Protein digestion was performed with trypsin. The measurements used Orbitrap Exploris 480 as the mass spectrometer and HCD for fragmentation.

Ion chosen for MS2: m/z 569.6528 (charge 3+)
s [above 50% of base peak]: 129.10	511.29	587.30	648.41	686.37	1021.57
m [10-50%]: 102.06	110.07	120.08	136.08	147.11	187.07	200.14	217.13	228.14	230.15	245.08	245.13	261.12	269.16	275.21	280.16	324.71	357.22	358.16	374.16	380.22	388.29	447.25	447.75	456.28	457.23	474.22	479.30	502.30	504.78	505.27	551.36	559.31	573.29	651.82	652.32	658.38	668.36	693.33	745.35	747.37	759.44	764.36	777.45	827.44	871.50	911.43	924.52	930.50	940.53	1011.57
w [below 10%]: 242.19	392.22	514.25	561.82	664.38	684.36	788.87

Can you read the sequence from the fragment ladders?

Taking the precursor at m/z 569.6528 with its charge of 3+, we get a neutral mass of 1705.937 Da.

y-ion series, C-terminus onward, starting at 19.018 (water plus a proton):
y1 147.11: +128.09 = K
y2 275.21: +128.10 = K
y3 388.29: +113.08 = L/I
y4 551.36: +163.07 = Y
y5 648.41: +97.05 = P
y6 777.45: +129.04 = E
y7 924.52: +147.07 = F
y8 1021.57: +97.05 = P
Interval from the last y ion to the full peptide (MH+): 685.37 = an unassigned stretch

b fragments, read from the N-terminus, starting with one proton (1.007):
b2 230.15: +229.14 = perhaps K + T (order unknown)
b4 474.22: +244.07 = perhaps D + E, or M(+15.99) + P (order unknown)
b5 587.30: +113.08 = L/I
b6 686.37: +99.07 = V
b8 930.50: +244.13 = perhaps F + P, or L/I + M (order unknown)

Partial sequence: [229.14][244.07]LVPFEPYLKK. Each L may be isoleucine.

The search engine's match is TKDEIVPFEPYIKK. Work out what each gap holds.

- TK: calculated 229.143, observed 229.14
- DE: calculated 244.070, observed 244.07
Peptide mass: 1705.929 Da (calculated).

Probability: 0.99
Explained peaks:
102.06,Imm-E
120.08,Imm-F
129.10,y1-H2O
136.08,Imm-Y
147.11,y1
217.13,internal-PF-CO
230.15,b2
242.19,internal-IK
245.08,internal-DE
245.13,internal-PF
261.12,internal-PY
275.21,y2
324.71,y5^2+
358.16,internal-DEI
380.22,y6-H2O^2+
388.29,y3
392.22,b7^2+
457.23,internal-DEIV
474.22,b4
511.29,y8^2+
551.36,y4
559.31,a5
587.30,b5
648.41,y5
651.82,b11-NH3^2+
658.38,a6
668.36,b6-H2O
686.37,b6
747.37,internal-PFEPYI
759.44,y6-H2O
777.45,y6
924.52,y7
930.50,b8
1021.57,y8